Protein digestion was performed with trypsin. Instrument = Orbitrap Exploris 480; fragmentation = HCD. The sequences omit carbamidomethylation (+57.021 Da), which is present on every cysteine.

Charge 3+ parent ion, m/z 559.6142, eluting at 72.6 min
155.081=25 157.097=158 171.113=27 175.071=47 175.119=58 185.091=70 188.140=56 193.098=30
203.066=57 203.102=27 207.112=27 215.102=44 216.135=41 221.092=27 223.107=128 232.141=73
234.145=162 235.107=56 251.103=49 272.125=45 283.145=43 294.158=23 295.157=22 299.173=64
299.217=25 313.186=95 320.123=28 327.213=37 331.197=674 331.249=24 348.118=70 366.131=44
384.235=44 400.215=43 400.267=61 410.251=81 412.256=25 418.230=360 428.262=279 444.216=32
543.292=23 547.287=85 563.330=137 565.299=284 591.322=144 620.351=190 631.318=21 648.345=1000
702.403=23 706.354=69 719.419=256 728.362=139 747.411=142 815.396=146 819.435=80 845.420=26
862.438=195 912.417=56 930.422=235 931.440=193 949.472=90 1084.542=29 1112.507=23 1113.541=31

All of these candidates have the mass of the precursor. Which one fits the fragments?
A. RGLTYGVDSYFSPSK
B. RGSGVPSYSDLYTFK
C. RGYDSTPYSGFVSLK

A

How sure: 0.99
Identified fragments: 648.345: b6, 331.197: y3, 418.230: y4, 565.299: y5, 428.262: b4, 719.419: a7, 930.422: y8, 862.438: b8, 620.351: a6, 234.145: y2, 157.097: y3-H2O 2+, 815.396: y7, 591.322: b5, 747.411: b7, 728.362: y6, 563.330: a5, 223.107: internal SY-CO, 313.186: y3-H2O, 949.472: b9, 547.287: y5-H2O, 410.251: b4-H2O, 185.091: internal SP, 348.118: internal DSY-H2O, 400.267: a4, 203.066: internal DS, 235.107: internal FS, 912.417: y8-H2O, 251.103: internal SY, 175.071: internal DS-CO, 272.125: internal GVD, 366.131: internal DSY, 215.102: internal VD, 400.215: y4-H2O, 216.135: y2-H2O, 327.213: b3, 193.098: internal YG-CO, 171.113: internal GL, 207.112: internal FS-CO, 221.092: internal YG, 845.420: b8-NH3, 299.217: a3, 631.318: b6-NH3